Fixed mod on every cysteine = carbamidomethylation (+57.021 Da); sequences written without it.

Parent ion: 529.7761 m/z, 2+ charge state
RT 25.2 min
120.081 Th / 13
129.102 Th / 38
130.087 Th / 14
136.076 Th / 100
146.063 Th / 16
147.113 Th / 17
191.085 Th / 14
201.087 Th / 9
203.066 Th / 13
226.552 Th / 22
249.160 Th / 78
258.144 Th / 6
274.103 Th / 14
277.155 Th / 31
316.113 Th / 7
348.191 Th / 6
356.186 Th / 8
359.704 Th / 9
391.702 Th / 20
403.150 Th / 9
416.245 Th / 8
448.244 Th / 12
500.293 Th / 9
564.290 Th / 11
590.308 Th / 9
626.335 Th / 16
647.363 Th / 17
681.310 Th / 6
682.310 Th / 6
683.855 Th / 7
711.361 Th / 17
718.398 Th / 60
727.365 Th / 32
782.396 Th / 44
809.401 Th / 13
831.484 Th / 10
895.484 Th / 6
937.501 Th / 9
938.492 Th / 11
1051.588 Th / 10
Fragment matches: 120.08 [imm(F)] | 129.10 [y1-H2O] | 130.09 [y1-NH3] | 136.08 [imm(Y)] | 147.11 [y1] | 249.16 [a2] | 277.16 [b2] | 348.19 [b3] | 356.19 [y5++] | 359.70 [y6-CH4SO++] | 391.70 [y6++] | 416.25 [y7-CH4SO++] | 448.24 [y7++] | 500.29 [y4-CH4SO] | 564.29 [y4] | 647.36 [y5-CH4SO] | 711.36 [y5] | 718.40 [y6-CH4SO] | 782.40 [y6] | 831.48 [y7-CH4SO] | 895.48 [y7]
Match: YLAFNM[Oxidation]RK
Reliability: secure
Modified residues: oxidation on M6
Chemical formula: C48H75N13O12S
Monoisotopic mass: 1057.5379 Da
Matched intensity: 70%
Backbone bonds with an ion: 5 of 7
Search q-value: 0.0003
Taxon: Fervidobacterium pennivorans
Measured neutral mass: 1057.538 Da

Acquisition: Organism(s): Fervidobacterium pennivorans DSM 9078. Proteins were proteolysed with trypsin. MS/MS acquired on Orbitrap Exploris 480.